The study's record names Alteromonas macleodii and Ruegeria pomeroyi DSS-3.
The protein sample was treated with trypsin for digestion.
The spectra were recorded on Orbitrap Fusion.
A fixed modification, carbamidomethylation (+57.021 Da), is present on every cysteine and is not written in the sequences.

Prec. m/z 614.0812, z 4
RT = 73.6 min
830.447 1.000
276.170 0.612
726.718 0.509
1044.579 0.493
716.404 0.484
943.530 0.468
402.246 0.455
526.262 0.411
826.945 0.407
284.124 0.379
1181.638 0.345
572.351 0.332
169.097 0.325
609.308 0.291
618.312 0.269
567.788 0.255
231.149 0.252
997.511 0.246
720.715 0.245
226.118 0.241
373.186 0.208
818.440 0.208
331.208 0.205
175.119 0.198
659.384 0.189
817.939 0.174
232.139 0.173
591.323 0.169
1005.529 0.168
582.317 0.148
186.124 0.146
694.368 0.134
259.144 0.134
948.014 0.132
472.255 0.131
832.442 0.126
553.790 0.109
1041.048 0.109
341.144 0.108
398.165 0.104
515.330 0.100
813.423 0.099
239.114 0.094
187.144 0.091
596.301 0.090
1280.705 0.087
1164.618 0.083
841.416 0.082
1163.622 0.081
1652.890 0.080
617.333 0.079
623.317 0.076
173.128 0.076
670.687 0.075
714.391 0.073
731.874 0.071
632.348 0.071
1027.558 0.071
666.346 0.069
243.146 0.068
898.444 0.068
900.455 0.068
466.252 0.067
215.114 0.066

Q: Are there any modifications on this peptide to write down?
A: No, there is none to report.

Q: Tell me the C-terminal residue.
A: The residue is arginine (R).

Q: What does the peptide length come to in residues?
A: 24 residues.

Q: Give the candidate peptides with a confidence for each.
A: FKPADGGKPQFVHTLNGSGLAVGR (very high, 99%)

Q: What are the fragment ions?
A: 169.097 is int. PA | 175.119 is y(1) | 186.124 is int. GK | 215.114 is y(2)-NH3 | 226.118 is int. PQ | 232.139 is y(2) | 239.114 is int. HT | 243.146 is int. GGK | 259.144 is b(2)-NH3 | 276.170 is b(2) | 284.124 is int. PAD | 331.208 is y(3) | 341.144 is int. PADG | 373.186 is int. PQF | 398.165 is int. PADGG | 402.246 is y(4) | 472.255 is int. PQFV | 515.330 is y(5) | 526.262 is int. PADGGK | 572.351 is y(6) | 582.317 is y(12)-H2O++ | 591.323 is y(12)++ | 632.348 is y(19)+++ | 659.384 is y(7) | 670.687 is y(20)+++ | 694.368 is y(21)+++ | 714.391 is y(14)++ | 716.404 is y(8) | 726.718 is y(22)+++ | 813.423 is y(9)-NH3 | 817.939 is y(16)-H2O++ | 818.440 is y(16)-NH3++ | 826.945 is y(16)++ | 830.447 is y(9) | 943.530 is y(10) | 948.014 is y(19)++ | 1005.529 is y(20)++ | 1027.558 is y(11)-NH3 | 1041.048 is y(21)++ | 1044.579 is y(11) | 1163.622 is y(12)-H2O | 1164.618 is y(12)-NH3 | 1181.638 is y(12) | 1280.705 is y(13) | 1652.890 is y(16)

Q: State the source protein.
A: Serine--tRNA ligase (serS, Q5LR07, Ruegeria pomeroyi), residues 368 to 391.

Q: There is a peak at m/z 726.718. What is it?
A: Identity of m/z 726.718: y(22)+++ - the last 22 residues (PADGGKPQFVHTLNGSGLAVGR), charge 3+.

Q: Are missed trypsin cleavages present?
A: Missed cleavages: none.